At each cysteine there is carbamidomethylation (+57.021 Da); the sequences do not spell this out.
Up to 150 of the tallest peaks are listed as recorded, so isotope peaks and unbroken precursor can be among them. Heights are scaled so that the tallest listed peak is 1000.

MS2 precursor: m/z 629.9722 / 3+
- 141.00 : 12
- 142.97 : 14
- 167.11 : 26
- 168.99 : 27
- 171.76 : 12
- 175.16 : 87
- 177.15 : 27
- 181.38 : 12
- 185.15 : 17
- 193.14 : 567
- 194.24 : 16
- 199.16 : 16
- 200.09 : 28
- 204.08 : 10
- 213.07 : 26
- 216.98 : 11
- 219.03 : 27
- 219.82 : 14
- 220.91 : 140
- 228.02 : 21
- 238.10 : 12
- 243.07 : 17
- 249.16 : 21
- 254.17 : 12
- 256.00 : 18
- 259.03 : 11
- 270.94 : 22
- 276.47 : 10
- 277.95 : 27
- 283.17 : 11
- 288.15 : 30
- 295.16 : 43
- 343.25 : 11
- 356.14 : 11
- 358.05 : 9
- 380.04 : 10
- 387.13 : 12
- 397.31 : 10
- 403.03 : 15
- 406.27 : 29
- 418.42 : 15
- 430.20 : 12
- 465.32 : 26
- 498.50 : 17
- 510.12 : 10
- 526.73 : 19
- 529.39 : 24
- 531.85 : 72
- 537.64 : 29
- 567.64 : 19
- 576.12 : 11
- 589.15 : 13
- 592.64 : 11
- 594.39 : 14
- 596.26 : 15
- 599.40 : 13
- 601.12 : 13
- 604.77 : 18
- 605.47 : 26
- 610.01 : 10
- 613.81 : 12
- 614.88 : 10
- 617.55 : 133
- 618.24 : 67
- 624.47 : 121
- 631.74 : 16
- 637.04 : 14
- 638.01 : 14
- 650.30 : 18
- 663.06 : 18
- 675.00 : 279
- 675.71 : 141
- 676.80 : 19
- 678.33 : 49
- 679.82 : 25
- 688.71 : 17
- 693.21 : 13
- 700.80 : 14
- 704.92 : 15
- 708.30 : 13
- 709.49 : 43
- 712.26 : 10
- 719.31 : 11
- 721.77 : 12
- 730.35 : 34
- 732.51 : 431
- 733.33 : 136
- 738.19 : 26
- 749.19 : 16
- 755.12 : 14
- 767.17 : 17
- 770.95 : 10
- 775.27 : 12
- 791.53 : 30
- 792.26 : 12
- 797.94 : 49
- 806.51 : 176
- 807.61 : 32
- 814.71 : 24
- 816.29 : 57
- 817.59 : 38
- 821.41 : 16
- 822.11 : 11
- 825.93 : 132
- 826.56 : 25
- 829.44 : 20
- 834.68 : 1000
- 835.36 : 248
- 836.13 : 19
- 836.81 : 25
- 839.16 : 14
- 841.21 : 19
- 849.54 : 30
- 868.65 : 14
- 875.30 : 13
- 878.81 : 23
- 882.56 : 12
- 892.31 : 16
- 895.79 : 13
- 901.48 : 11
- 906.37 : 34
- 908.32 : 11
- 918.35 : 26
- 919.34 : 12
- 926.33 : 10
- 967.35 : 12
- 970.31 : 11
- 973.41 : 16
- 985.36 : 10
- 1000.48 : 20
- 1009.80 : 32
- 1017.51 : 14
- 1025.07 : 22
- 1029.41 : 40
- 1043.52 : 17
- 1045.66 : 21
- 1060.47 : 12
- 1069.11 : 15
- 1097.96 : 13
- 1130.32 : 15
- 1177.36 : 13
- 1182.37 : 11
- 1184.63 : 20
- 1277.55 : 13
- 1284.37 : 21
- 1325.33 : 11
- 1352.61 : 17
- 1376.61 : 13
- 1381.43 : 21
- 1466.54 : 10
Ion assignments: {"175.16": "y1", "288.15": "y2", "678.33": "y5", "906.37": "y7", "617.55": "y10++", "675.00": "y11++", "732.51": "y12++", "834.68": "y14++", "220.91": "b2", "277.95": "b3", "193.14": "a2"}
Suggested sequence: GYGFDNGDRDLYLNIR (prob. 99%)
Calculated mass: 1886.8911 Da | Bond coverage: 9 of 15 | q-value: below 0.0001 | Taxon: Filifactor alocis | Order not shown by the fragments: G1-Y2, G7-R9, D10-L11, Y12-N14

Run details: Source species: Filifactor alocis. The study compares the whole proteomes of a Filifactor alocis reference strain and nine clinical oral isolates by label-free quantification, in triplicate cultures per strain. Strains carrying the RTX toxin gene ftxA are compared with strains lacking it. Sample details: material: cells; medium: fastidious anaerobe agar; time: 3 days; extract: tryptic digest (PreOmics iST). Proteolysis: trypsin. Data were collected with HCD fragmentation on Orbitrap Fusion. Expect fragment mass errors of up to 0.5 m/z.